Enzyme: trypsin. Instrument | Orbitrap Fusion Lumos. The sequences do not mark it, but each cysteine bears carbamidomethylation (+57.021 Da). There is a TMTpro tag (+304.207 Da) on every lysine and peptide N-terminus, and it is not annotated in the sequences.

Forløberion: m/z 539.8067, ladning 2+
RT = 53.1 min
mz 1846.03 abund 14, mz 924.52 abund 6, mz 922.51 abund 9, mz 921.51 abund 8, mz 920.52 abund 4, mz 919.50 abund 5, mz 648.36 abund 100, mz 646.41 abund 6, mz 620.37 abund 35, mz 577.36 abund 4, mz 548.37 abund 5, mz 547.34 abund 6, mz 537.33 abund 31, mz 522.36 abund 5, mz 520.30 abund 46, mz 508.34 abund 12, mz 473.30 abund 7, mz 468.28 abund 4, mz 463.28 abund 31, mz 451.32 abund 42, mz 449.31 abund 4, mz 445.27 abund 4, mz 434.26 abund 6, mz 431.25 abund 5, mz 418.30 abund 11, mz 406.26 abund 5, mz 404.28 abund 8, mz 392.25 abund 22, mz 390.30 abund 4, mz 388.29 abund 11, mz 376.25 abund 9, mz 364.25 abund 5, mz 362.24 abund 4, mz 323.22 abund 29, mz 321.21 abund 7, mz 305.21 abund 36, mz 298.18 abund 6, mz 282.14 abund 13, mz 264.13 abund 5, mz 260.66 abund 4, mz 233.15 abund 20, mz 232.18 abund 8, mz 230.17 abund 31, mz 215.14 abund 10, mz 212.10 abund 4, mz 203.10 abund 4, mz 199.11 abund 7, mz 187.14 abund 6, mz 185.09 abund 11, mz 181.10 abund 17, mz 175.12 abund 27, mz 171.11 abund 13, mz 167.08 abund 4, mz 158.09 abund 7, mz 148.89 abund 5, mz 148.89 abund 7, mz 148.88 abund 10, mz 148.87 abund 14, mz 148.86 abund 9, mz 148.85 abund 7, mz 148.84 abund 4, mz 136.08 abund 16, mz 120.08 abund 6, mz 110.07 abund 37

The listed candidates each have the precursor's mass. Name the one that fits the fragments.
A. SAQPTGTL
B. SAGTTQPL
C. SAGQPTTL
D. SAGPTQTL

C - SAGQPTTL. Ion types: b and y; matched: 3 for A, 3 for B, 6 for C and 4 for D.

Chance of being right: 90%
Peak identities: 215.14 [y(2)-H2O] | 233.15 [y(2)] | 305.21 [tag ion] | 364.25 [a(1)] | 392.25 [b(1)] | 431.25 [y(4)] | 445.27 [b(2)-H2O] | 463.28 [b(2)] | 520.30 [b(3)] | 620.37 [a(4)] | 648.36 [b(4)]